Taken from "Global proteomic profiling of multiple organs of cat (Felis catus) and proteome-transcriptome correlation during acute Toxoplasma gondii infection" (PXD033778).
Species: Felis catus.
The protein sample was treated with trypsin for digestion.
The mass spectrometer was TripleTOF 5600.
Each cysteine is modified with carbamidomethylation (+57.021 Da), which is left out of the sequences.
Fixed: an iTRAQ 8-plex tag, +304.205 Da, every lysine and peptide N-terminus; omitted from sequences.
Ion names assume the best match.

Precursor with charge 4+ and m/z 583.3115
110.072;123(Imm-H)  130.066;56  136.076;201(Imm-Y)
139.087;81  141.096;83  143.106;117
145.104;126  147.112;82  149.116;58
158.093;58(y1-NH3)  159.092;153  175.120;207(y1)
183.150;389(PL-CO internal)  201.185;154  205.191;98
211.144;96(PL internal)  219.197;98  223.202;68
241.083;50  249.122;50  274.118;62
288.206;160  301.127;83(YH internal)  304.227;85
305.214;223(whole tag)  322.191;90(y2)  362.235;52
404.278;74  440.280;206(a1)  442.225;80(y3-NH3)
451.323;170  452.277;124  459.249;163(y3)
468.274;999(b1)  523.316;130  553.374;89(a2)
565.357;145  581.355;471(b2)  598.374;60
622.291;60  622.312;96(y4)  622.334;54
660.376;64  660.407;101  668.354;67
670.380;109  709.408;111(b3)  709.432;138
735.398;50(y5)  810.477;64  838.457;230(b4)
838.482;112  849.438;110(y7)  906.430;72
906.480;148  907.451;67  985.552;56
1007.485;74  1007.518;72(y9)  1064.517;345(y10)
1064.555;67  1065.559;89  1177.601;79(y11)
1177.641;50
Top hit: YLQEFAPLGTGGGLYHFR
Reliability: firm, 99%
Competing matches: none found
PTMs: only the fixed ones
Chemical formula: C103[13C]7H160N27[15N]O28
Explained intensity: 55%
Bond coverage: 13 of 17
Organism: Felis catus